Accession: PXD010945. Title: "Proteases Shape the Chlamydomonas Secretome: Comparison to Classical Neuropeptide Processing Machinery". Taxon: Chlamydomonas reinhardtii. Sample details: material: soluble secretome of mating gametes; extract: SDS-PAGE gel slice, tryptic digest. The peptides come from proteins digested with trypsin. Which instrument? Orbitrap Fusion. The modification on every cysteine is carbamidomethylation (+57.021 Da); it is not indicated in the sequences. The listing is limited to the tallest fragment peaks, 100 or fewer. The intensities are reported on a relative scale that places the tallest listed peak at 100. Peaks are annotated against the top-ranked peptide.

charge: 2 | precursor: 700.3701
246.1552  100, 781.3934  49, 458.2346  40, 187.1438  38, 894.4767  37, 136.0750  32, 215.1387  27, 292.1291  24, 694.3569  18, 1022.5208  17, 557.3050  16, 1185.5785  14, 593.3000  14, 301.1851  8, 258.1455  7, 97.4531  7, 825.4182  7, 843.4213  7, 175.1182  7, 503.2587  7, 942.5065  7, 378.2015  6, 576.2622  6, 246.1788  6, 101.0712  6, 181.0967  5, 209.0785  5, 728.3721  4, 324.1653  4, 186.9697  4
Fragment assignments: 175.1182 = y1 | 246.1552 = y2 | 458.2346 = y4 | 557.3050 = y5 | 694.3569 = y6 | 781.3934 = y7 | 894.4767 = y8 | 1022.5208 = y9 | 1185.5785 = y10 | 593.3000 = y10 2+ | 215.1387 = b2 | 378.2015 = b3 | 843.4213 = b7 | 942.5065 = b8 | 503.2587 = y9-NH3 2+ | 825.4182 = b7-H2O | 187.1438 = a2 | 292.1291 = internal YQ | 324.1653 = internal SHV | 101.0712 = imm Q | 136.0750 = imm Y
Proposed peptides:
1. TLYQLSHVPDAR	secure
PTMs: none
Molecular formula: C62H98N18O19
Theoretical neutral mass: 1398.7256 Da
Bond coverage: 9 of 11
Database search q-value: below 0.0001
Protein: Rhodanese domain-containing protein (CHLRE_01g028950v5, A0A2K3E6L6)
Position in protein: 63-74
Species: Chlamydomonas reinhardtii
Observed mass: 1398.726 Da
Residues the ladder does not order: T1-L2, P9-D10